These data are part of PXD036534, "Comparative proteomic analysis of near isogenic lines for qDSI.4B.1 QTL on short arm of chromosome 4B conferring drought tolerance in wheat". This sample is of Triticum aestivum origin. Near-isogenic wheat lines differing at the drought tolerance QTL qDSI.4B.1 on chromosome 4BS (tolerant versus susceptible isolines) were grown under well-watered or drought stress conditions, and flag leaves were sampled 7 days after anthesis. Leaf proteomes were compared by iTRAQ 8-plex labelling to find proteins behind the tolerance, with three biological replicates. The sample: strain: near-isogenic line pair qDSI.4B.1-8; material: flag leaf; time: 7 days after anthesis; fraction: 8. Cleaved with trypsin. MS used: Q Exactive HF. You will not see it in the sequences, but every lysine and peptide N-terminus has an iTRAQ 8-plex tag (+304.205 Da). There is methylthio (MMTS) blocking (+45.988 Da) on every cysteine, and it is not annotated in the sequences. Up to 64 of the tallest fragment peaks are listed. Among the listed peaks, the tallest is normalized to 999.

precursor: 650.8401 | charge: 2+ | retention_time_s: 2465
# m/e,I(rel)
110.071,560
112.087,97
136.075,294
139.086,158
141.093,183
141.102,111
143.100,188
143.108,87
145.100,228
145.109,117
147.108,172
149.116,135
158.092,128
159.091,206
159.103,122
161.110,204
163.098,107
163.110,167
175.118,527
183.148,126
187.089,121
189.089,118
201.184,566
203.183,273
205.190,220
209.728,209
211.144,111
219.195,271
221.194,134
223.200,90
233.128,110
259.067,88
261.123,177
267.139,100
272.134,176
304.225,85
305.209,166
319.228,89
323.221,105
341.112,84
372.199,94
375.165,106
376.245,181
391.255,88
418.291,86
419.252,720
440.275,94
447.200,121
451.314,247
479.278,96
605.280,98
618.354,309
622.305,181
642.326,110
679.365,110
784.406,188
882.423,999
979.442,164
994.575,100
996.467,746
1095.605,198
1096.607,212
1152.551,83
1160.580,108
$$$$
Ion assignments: y6 at 882.423, b1 at 419.252, y1 at 175.118, imm. Y at 136.075, imm. W at 159.091, y4 at 622.305, y2-NH3 at 272.134, tag ion at 305.209, y1-NH3 at 158.092, int. PYW at 447.200, precursor-NH3++ at 642.326, b3 at 679.365, y4-NH3 at 605.280, imm. R-NH3 at 112.087, a1 at 391.255
Peptide call: NPYWFNR
Certainty: 75%
Alternatives: none
Observed mass: 1299.666 Da